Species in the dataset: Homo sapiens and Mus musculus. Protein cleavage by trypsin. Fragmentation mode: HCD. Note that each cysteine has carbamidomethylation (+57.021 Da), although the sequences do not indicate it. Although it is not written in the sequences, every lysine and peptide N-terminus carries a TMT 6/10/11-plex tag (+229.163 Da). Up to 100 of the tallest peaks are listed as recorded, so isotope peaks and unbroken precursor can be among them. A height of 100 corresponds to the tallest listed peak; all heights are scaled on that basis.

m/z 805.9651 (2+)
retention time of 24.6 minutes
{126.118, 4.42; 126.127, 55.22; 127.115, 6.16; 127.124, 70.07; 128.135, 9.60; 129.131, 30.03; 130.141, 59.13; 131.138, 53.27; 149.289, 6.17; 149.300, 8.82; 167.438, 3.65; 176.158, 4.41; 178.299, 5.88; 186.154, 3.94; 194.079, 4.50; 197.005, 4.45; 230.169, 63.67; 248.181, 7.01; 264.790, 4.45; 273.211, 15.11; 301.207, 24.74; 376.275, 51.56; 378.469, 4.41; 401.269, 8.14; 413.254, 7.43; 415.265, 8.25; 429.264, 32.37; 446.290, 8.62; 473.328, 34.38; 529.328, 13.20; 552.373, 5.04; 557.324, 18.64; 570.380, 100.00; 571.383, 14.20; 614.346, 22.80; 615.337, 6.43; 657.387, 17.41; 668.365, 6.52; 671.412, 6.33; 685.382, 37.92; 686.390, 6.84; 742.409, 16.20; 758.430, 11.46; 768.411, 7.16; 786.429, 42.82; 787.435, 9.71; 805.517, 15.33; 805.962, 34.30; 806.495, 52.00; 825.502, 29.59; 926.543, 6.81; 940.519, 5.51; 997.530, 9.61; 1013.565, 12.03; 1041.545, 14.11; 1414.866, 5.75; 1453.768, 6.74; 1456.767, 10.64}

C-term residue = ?
K = lysine.

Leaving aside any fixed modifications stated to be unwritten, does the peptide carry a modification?
Nope.

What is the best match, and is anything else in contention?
{"AQQGATPGTPPK": "99%"}

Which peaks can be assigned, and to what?
* 126.118 = reporter
* 126.127 = reporter
* 127.124 = reporter
* 128.135 = reporter
* 129.131 = reporter
* 130.141 = reporter
* 131.138 = reporter
* 230.169 = cleaved tag
* 273.211 = a1
* 301.207 = b1
* 376.275 = y1
* 401.269 = a2
* 413.254 = y6^2
* 429.264 = b2
* 473.328 = y2
* 529.328 = a3
* 552.373 = y3-18
* 557.324 = b3
* 570.380 = y3
* 571.383 = y3 iso1
* 614.346 = b4
* 657.387 = a5
* 685.382 = b5
* 686.390 = b5 iso1
* 758.430 = a6
* 786.429 = b6
* 787.435 = b6 iso1
* 805.962 = prec^2
* 825.502 = y6
* 926.543 = y7
* 1041.545 = b9

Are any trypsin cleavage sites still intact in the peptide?
None.

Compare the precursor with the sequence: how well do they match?
-2.3 ppm, based on a calculated m/z of 805.9670.

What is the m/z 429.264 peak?
The ion b2 gives the peak at m/z 429.264; it corresponds to the first 2 residues (AQ), charge 1+.

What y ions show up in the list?
y1, y2, y3, y6 and y7.